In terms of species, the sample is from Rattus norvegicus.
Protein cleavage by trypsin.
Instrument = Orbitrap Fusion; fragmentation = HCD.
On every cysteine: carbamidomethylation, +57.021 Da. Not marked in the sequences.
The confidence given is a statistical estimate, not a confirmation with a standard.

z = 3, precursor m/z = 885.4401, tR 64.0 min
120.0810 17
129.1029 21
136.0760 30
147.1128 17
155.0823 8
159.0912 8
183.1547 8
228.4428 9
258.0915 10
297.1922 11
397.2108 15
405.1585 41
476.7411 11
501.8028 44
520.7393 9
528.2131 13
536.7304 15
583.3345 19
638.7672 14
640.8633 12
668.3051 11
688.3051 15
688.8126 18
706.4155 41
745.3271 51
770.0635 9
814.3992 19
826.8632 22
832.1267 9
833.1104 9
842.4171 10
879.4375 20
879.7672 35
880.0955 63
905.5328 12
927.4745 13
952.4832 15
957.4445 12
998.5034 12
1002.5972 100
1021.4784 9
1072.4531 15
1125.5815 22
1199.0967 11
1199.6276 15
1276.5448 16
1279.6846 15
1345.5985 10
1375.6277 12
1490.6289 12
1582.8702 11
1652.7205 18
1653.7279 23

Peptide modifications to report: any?
Yes, modified as follows: deamidation on N9.

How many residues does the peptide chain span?
Residues: 23.

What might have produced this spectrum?
CPFPSRPDN[+0.9840]GFVNYPAKPVLSYK, probable, 95%

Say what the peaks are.
120.0810 immonium F | 129.1029 y1-H2O | 136.0760 immonium Y | 147.1128 y1 | 258.0915 b2 | 297.1922 internal PAK | 397.2108 y3 | 405.1585 b3 | 501.8028 y9++ | 528.2131 b9-NH3++ | 536.7304 b9++ | 583.3345 y10++ | 638.7672 b11++ | 688.3051 b12++ | 688.8126 b12++ isotope | 706.4155 y6 | 745.3271 b13++ | 826.8632 b14++ | 879.4375 prec-H2O+++ | 879.7672 prec-NH3+++ | 880.0955 prec-NH3+++ isotope | 905.5328 y8 | 1002.5972 y9 | 1072.4531 b9 | 1125.5815 y20++ | 1199.0967 y21++ | 1276.5448 b11 | 1279.6846 y11 | 1375.6277 b12 | 1582.8702 y14 | 1652.7205 b14 | 1653.7279 b14 isotope

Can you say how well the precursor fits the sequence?
Calculation gives m/z 885.4406, hence an error of -0.5 ppm.